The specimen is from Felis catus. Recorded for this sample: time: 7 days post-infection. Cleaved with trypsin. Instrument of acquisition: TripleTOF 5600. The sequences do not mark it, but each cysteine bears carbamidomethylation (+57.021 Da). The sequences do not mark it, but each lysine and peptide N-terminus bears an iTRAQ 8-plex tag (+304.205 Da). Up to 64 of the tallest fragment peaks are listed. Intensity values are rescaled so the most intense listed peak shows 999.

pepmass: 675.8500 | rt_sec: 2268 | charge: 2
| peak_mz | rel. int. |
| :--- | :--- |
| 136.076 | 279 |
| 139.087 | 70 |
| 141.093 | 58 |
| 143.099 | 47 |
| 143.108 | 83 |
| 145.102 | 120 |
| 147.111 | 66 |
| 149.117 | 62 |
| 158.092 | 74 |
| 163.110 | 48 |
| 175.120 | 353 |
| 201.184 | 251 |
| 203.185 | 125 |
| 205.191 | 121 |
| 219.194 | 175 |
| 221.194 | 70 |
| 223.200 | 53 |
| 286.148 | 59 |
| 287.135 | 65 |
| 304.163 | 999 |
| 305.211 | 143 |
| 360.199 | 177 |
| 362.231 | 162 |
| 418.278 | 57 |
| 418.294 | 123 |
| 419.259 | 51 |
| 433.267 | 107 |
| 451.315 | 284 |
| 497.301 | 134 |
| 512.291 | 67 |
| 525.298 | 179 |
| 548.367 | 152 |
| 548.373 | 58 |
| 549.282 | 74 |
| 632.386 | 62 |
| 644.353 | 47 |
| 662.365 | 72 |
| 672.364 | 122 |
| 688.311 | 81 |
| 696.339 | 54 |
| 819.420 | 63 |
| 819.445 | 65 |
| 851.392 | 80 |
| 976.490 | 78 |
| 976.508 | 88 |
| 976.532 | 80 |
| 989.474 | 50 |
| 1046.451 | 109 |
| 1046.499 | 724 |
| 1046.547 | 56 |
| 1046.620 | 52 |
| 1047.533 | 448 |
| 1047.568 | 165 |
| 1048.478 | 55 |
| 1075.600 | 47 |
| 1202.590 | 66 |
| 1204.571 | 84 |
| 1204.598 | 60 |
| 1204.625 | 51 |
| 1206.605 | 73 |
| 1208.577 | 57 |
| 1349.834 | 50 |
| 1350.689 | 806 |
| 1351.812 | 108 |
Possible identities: {"GYFFLDER": 0.99}
Elemental formula: C57[13C]7H91N14[15N]O17
Monoisotopic mass: 1349.6923 Da
Precursor error: -5.0 ppm
Bond coverage: 6 of 7
Stretches of unproven order: L5-D6
Peaks accounted for: 136.076 -> imm Y; 158.092 -> y1-NH3; 175.120 -> y1; 286.148 -> y2-H2O; 287.135 -> y2-NH3; 304.163 -> y2; 305.211 -> tag ion; 362.231 -> b1; 497.301 -> a2; 525.298 -> b2; 672.364 -> b3; 819.445 -> b4; 989.474 -> y7; 1047.533 -> b6